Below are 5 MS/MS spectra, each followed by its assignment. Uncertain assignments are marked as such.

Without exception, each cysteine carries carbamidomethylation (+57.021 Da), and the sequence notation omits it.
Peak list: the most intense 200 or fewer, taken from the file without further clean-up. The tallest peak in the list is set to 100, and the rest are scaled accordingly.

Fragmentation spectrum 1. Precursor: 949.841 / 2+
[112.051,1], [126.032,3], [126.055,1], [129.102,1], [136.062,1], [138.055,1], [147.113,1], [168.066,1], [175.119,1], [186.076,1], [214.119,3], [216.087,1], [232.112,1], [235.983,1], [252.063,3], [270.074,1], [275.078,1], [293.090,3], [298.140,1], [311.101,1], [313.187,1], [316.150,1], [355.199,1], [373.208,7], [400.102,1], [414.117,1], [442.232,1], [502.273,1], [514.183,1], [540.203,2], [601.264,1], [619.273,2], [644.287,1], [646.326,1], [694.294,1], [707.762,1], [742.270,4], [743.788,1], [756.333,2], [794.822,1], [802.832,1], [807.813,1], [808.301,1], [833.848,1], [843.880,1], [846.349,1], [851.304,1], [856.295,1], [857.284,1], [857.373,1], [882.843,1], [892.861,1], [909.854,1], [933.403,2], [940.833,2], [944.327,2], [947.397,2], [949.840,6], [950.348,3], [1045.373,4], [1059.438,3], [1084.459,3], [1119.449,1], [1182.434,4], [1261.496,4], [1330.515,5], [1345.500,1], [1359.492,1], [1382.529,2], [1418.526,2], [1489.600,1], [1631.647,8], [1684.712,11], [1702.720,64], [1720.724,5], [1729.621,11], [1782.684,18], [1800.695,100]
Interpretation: VSEAS(ph)YHTSDSDS(ph)PEK
Probability correct: 50%
Next best: VS(ph)EASYHTSDSDS(ph)PEK, probability 50%
Localization is not certain.
Protein match: START domain-containing protein (A0A913YAM3)
Species: Exaiptasia diaphana
Interpreted peaks, assuming the first:
m/z 129.102: y1-H2O+
m/z 147.113: y1+
m/z 298.140: b3-H2O+
m/z 316.150: b3+
m/z 355.199: y3-H2O+
m/z 373.208: y3+
m/z 442.232: y4-H3PO4+
m/z 514.183: y9-H2O++
m/z 540.203: y4+
m/z 619.273: b6-H3PO4+
m/z 644.287: y6-H3PO4+
m/z 707.762: y12-H3PO4++
m/z 742.270: y6+
m/z 756.333: b7-H3PO4+
m/z 846.349: y8-H3PO4+
m/z 857.373: b8-H3PO4+
m/z 940.833: precursor-H2O++
m/z 944.327: y8+
m/z 947.397: y9-H3PO4+
m/z 949.840: precursor++
m/z 950.348: precursor++ isotope
m/z 1045.373: y9+
m/z 1059.438: b10-H3PO4+
m/z 1084.459: y10-H3PO4+
m/z 1182.434: y10+
m/z 1261.496: b12-H3PO4+
m/z 1345.500: y11+

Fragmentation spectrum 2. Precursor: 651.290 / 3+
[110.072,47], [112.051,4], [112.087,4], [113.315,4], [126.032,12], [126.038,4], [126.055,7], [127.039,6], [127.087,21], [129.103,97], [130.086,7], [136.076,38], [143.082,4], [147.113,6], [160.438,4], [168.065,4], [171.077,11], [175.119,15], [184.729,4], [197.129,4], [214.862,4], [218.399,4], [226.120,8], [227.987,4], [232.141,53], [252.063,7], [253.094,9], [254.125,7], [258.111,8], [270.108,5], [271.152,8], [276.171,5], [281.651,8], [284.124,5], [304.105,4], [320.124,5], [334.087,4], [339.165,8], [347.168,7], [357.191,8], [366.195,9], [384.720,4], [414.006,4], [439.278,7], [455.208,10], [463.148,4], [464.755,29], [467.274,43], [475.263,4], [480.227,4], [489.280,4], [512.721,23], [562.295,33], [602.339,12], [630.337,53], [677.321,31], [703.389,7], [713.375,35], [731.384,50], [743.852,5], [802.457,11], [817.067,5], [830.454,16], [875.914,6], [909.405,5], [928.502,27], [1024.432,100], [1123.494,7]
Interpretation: NRPVYTVDS(ph)YDSKDGR
Probability correct: 99%
Theoretical neutral mass: 1950.8473 Da
Intensity explained: 57%
Protein match: EF-hand domain-containing protein (A0A913X465)
Species: Exaiptasia diaphana
Interpreted peaks:
m/z 112.087: imm(R-NH3)
m/z 175.119: y1+
m/z 197.129: int. PV
m/z 232.141: y2+
m/z 254.125: b2-NH3+
m/z 271.152: b2+
m/z 281.651: y5++
m/z 339.165: y6++
m/z 347.168: y3+
m/z 357.191: b6-H2O++
m/z 366.195: b6++
m/z 439.278: a4+
m/z 455.208: y8-H3PO4++
m/z 467.274: b4+
m/z 475.263: y4+
m/z 512.721: y9-H3PO4++
m/z 562.295: y5+
m/z 602.339: a5+
m/z 630.337: b5+
m/z 677.321: y6+
m/z 703.389: a6+
m/z 713.375: b6-H2O+
m/z 731.384: b6+
m/z 743.852: y13-H3PO4++
m/z 802.457: a7+
m/z 830.454: b7+
m/z 909.405: y8-H3PO4+
m/z 1024.432: y9-H3PO4+
m/z 1123.494: y10-H3PO4+

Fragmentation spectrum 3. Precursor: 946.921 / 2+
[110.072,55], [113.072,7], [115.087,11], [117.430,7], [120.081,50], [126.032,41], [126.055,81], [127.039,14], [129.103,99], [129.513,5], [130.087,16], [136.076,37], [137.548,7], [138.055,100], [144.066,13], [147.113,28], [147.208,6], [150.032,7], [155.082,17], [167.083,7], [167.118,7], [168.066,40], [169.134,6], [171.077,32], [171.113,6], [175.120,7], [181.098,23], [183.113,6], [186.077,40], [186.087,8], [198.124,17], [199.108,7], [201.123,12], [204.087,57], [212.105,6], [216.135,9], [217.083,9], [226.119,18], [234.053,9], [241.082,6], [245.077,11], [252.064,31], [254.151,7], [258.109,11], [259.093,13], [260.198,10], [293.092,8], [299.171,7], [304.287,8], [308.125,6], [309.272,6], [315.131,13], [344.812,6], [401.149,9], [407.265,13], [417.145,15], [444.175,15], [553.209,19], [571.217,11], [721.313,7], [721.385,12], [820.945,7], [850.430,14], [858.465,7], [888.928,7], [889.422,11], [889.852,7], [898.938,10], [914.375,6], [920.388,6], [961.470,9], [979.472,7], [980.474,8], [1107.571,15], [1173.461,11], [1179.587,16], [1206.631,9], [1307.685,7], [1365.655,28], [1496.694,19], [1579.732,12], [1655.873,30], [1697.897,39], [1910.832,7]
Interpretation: KST(ph)MDATVEEGQEFIK
Probability correct: 90%
Next best: KS(ph)TMDATVEEGQEFIK, probability 10%
Localization is not certain.
Theoretical neutral mass: 1891.8275 Da
Intensity explained: 26%
Protein match: Uncharacterized protein (A0A913X9C8)
Species: Exaiptasia diaphana
Interpreted peaks, assuming the first:
m/z 120.081: imm(F)
m/z 129.103: y1-H2O+
m/z 130.087: y1-NH3+
m/z 147.113: y1+
m/z 198.124: b2-H2O+
m/z 199.108: b2-NH3+
m/z 216.135: b2+
m/z 260.198: y2+
m/z 299.171: b3-H3PO4+
m/z 407.265: y3+
m/z 721.385: y6+
m/z 850.430: y7+
m/z 914.375: b8+
m/z 961.470: y8-H2O+
m/z 979.472: y8+
m/z 980.474: y8+ isotope
m/z 1179.587: y10+
m/z 1365.655: y12+
m/z 1496.694: y13+
m/z 1579.732: y14-H3PO4+

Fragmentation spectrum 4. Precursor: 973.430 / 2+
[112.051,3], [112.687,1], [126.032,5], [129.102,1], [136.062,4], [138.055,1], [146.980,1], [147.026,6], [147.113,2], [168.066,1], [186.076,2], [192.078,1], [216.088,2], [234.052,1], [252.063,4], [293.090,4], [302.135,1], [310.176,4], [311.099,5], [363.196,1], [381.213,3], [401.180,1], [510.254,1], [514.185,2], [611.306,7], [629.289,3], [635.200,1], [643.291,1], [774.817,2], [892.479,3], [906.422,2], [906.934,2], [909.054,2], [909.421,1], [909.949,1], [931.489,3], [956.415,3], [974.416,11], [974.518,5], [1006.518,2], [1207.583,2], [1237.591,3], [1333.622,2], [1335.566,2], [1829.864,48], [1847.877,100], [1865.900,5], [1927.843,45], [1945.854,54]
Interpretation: ERDVEGSS(ph)NPAITEAYK
Probability correct: 55%
Next best: ERDVEGS(ph)SNPAITEAYK, probability 35%
Localization is not certain.
Protein match: FAD-binding FR-type domain-containing protein (A0A913WW67)
Species: Exaiptasia diaphana
Interpreted peaks, assuming the first:
m/z 129.102: y1-H2O+
m/z 147.113: y1+
m/z 310.176: y2+
m/z 381.213: y3+
m/z 401.180: b3+
m/z 510.254: y4+
m/z 611.306: y5+
m/z 629.289: b5+
m/z 774.817: b14-NH3++
m/z 892.479: y8+
m/z 956.415: b9-H3PO4+
m/z 1006.518: y9+
m/z 1237.591: b12-H3PO4+
m/z 1335.566: b12+
m/z 1945.854: precursor+

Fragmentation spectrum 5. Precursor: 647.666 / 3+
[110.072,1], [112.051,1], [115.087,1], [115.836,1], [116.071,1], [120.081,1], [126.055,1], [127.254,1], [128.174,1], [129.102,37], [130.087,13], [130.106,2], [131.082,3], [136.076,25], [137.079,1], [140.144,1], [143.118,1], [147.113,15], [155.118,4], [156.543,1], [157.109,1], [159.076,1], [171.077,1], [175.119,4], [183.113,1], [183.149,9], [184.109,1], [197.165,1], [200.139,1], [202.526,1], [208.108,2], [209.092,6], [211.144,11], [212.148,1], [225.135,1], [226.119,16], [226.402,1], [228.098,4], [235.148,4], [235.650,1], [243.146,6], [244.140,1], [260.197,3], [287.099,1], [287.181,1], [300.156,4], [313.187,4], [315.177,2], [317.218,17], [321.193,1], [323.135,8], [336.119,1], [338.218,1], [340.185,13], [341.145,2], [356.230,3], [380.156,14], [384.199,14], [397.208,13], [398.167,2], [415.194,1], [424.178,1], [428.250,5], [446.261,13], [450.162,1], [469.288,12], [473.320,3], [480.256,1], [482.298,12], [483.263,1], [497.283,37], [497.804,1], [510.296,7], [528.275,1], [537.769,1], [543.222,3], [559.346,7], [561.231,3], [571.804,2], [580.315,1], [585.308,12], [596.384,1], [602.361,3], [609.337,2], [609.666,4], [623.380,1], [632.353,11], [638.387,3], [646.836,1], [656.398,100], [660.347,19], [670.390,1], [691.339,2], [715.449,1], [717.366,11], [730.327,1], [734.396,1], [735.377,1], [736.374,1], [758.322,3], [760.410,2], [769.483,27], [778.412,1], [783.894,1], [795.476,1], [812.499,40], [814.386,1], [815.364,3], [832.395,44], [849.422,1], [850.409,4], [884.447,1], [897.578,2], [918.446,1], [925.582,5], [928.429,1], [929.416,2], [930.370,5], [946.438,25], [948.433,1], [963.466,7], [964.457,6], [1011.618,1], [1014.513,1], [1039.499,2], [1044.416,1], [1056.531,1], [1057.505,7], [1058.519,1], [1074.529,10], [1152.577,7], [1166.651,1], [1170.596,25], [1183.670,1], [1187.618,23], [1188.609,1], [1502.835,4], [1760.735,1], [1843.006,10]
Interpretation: RSAS(ph)IYGDNKLPLEGLK
Probability correct: 98%
Theoretical neutral mass: 1939.9768 Da
Intensity explained: 64%
Interpreted peaks:
m/z 129.102: y1-H2O+
m/z 130.087: y1-NH3+
m/z 130.106: y1-H2O+ isotope
m/z 131.082: int. SA-CO
m/z 136.076: imm(Y)
m/z 137.079: imm(Y) isotope
m/z 147.113: y1+
m/z 159.076: int. SA
m/z 183.149: int. LP-CO
m/z 211.144: int. LP
m/z 212.148: int. LP isotope
m/z 243.146: int. NK
m/z 244.140: b2+
m/z 260.197: y2+
m/z 287.099: int. GDN
m/z 287.181: a3+
m/z 300.156: int. LEG
m/z 315.177: b3+
m/z 317.218: y3+
m/z 336.119: int. YGD
m/z 340.185: int. PLE
m/z 356.230: int. NKL
m/z 384.199: b4-H3PO4+
m/z 397.208: int. PLEG
m/z 415.194: int. GDNK
m/z 428.250: y4-H2O+
m/z 446.261: y4+
m/z 450.162: int. YGDN
m/z 497.283: b5-H3PO4+
m/z 497.804: y9-NH3++
m/z 510.296: int. PLEGL
m/z 537.769: b10-H3PO4++
m/z 559.346: y5+
m/z 638.387: y6-H2O+
m/z 656.398: y6+
m/z 660.347: b6-H3PO4+
m/z 717.366: b7-H3PO4+
m/z 730.327: a6+
m/z 758.322: b6+
m/z 769.483: y7+
m/z 832.395: b8-H3PO4+
m/z 849.422: y15++
m/z 897.578: y8+
m/z 930.370: b8+
m/z 946.438: b9-H3PO4+
m/z 1011.618: y9+
m/z 1044.416: b9+
m/z 1074.529: b10-H3PO4+
m/z 1166.651: y11-NH3+
m/z 1183.670: y11+
m/z 1187.618: b11-H3PO4+
m/z 1188.609: b11-H3PO4+ isotope

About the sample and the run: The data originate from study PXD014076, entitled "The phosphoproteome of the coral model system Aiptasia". Sample: Exaiptasia diaphana. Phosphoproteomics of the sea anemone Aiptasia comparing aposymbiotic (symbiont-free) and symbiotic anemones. Protein digestion was performed with trypsin. Fragment m/z values are singly charged equivalents where a charge could be assigned, and as recorded otherwise.